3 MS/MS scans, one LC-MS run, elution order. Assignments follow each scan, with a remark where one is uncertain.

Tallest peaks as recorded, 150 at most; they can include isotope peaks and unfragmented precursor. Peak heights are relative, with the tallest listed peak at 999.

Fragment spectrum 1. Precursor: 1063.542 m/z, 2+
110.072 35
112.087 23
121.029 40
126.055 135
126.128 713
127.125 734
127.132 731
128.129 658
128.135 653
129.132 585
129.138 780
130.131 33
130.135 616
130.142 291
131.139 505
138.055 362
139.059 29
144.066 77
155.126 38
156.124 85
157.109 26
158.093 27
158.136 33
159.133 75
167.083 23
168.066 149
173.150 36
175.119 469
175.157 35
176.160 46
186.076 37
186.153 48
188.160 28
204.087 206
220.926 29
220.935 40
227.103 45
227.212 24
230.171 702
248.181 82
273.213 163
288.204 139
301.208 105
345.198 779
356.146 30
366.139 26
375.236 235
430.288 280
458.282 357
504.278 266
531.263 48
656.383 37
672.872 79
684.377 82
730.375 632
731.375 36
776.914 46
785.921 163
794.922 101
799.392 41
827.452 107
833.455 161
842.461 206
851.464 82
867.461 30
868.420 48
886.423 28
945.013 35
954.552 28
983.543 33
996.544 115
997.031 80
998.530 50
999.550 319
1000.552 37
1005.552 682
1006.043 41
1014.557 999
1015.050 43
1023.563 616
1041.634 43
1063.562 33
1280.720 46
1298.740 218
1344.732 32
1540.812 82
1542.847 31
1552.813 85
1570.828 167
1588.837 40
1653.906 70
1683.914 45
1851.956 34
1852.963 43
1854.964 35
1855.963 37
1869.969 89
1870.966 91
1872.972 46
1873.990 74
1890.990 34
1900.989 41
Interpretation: [+229.1629]-DIPEK[+229.1629]TSS[+79.9663]PEESIR 95%
Residues the ladder does not order: P3-E4, T6-S8, P9-E10
What each peak is: 1014.557 (precursor-98^2+) | 129.138 (reporter) | 345.198 (b1) | 127.125 (reporter) | 127.132 (reporter) | 126.128 (reporter) | 230.171 (cleaved tag) | 128.129 (reporter) | 128.135 (reporter) | 730.375 (y6) | 130.135 (reporter) | 129.132 (reporter) | 131.139 (reporter) | 175.119 (y1) | 458.282 (b2) | 130.142 (reporter) | 430.288 (a2) | 504.278 (y4) | 375.236 (y3) | 1298.740 (b8-98) | 842.461 (y13-98^2+) | 1570.828 (y12-98) | 785.921 (y12-98^2+) | 288.204 (y2) | 684.377 (b4) | 672.872 (y10-98^2+) | 227.103 (int PE) | 1683.914 (y13-98) | 1015.050 (precursor-98^2+ M+1) | 1041.634 (b5) | 799.392 (y7-98) | 656.383 (a4) | 731.375 (y6 M+1) | 130.131 (reporter) | 1344.732 (y10-98) | 356.146 (int PEE) | 886.423 (y8-98) | 158.093 (y1-17) | 157.109 (y1-18) | 112.087 (immonium R-17)

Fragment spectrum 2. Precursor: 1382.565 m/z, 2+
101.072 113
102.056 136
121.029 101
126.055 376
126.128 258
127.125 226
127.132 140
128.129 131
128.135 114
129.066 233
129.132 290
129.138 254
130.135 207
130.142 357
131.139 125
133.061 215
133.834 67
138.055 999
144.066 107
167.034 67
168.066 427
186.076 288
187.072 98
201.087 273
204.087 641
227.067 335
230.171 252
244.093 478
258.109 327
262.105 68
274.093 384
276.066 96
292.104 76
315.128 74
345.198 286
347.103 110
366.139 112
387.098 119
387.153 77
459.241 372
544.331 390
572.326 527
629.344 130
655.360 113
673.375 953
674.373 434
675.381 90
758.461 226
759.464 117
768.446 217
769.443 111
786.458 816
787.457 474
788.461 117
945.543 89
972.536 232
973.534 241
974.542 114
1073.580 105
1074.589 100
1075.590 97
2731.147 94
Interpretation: [+229.1629]-DNLTLWTS[+79.9663]DSAGEEC[+57.0215]DAAEGAEN 45% / [+229.1629]-DNLTLWTSDS[+79.9663]AGEEC[+57.0215]DAAEGAEN 40% / something else 15%
The site of the modification is ambiguous.
What each peak is, taking the likeliest candidate: 673.375 (b4) | 786.458 (b5) | 572.326 (b3) | 244.093 (y2-18) | 787.457 (b5 M+1) | 674.373 (b4 M+1) | 544.331 (a3) | 459.241 (b2) | 130.142 (reporter) | 258.109 (int AGE) | 129.132 (reporter) | 345.198 (b1) | 201.087 (int AE) | 126.128 (reporter) | 129.138 (reporter) | 230.171 (cleaved tag) | 973.534 (b6 M+1) | 129.066 (int AG) | 972.536 (b6) | 127.125 (reporter) | 758.461 (a5) | 768.446 (b5-18) | 133.061 (y1) | 130.135 (reporter) | 127.132 (reporter) | 102.056 (immonium E) | 128.129 (reporter) | 131.139 (reporter) | 759.464 (a5 M+1) | 788.461 (b5 M+2) | 974.542 (b6 M+2) | 128.135 (reporter) | 101.072 (int AG-28) | 655.360 (b4-18) | 769.443 (b5-18 M+1) | 347.103 (int C[+57.0215]DA) | 1073.580 (b7) | 1074.589 (b7 M+1) | 187.072 (int GE) | 1075.590 (b7 M+2) | 276.066 (int C[+57.0215]D) | 675.381 (b4 M+2) | 387.153 (int AGEE) | 315.128 (y3-18) | 262.105 (y2)

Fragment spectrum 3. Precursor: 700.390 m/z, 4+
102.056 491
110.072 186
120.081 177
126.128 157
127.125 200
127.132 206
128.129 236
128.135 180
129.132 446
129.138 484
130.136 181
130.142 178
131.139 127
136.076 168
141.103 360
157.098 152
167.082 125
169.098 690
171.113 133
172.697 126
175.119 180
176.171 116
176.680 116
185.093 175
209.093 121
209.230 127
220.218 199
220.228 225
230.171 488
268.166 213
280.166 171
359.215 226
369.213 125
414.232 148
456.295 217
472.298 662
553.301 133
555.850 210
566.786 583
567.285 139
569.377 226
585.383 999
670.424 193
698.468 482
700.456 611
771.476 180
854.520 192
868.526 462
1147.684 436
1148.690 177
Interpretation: [+229.1629]-ELILSSEPSPAVTPVT[+79.9663]PTTLIAPR 70% / [+229.1629]-ELILSSEPS[+79.9663]PAVTPVTPTTLIAPR 5% / [+229.1629]-ELILS[+79.9663]SEPSPAVTPVTPTTLIAPR 5% / something else 20%
The site of the modification is ambiguous.
What each peak is, taking the likeliest candidate: 585.383 (b3) | 169.098 (int PA) | 472.298 (b2) | 102.056 (immonium E) | 230.171 (cleaved tag) | 129.138 (reporter) | 698.468 (b4) | 868.526 (y8) | 129.132 (reporter) | 1147.684 (y11-98) | 141.103 (int PA-28) | 128.129 (reporter) | 569.377 (y5) | 359.215 (b1) | 456.295 (y4) | 268.166 (int PAV) | 127.132 (reporter) | 127.125 (reporter) | 670.424 (y6) | 854.520 (b6-18) | 130.136 (reporter) | 175.119 (y1) | 128.135 (reporter) | 771.476 (y7) | 130.142 (reporter) | 1148.690 (y11-98 M+1) | 185.093 (int PS) | 126.128 (reporter) | 157.098 (int PS-28) | 553.301 (int PSPAVT) | 171.113 (int AV) | 131.139 (reporter) | 369.213 (int PAVT) | 167.082 (int PS-18)

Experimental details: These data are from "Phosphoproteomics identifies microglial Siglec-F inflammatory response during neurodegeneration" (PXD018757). The sample was taken from Mus musculus. The sample: method: TMT labelled, phosphopeptide enrichment, LC-MS/MS. The proteins underwent trypsin digestion. Fragmentation technique: HCD.